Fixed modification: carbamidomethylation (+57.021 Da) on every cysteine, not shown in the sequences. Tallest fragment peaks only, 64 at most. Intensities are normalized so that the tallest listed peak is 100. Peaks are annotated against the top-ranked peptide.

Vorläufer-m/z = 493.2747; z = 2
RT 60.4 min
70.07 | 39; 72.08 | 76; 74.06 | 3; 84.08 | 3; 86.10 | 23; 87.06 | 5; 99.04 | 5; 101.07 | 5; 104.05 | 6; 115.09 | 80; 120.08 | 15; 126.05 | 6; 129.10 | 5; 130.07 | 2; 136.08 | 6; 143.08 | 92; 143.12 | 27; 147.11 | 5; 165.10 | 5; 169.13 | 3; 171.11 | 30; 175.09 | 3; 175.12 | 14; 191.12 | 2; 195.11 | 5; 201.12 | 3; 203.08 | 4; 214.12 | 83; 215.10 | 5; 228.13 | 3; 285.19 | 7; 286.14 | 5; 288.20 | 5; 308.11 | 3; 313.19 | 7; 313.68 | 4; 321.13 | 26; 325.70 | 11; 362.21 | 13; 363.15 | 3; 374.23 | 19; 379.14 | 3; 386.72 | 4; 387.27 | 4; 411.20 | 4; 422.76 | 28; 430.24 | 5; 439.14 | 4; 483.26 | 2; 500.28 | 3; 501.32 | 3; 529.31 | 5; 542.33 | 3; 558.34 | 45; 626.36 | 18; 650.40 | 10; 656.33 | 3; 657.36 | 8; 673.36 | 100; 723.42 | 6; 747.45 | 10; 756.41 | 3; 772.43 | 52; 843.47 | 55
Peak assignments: y1 +R (175.12), y2 +I (288.20), y3 +V (387.27), y5 +GN (558.34), y6 +D (673.36), y7 +V (772.43), y7^2+ (386.72), y8 +A (843.47), b1 +[Carbamyl]-V (143.08), b2 +A (214.12), b3 +V (313.19), y6-17 (656.33), a1 (115.09), a3 (285.19), AV-28 internal (143.12), AV internal (171.11), VD internal (215.10), AVD internal (286.14), imm(V) (72.08), imm(L/I) (86.10), imm(N) (87.06)
Plausible peptides:
- [Carbamyl]-VAVDGNVIR (confidence 99%)
Precursor mass error: -0.4 ppm
Intensity explained: 69%
Bond coverage: 7 of 8
Protein match: Zinc finger E-box-binding homeobox 1 (ZEB1, P37275)
Precursor neutral mass: 984.535 Da

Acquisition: Origin (species): Homo sapiens. Recorded for this sample: strain: U2OS; treatment: hydroxyurea; time: 2 h; extract: His10-SUMO-2 conjugate purification (denaturing). The proteins were cleaved with trypsin. The technique used to fragment the peptides was HCD.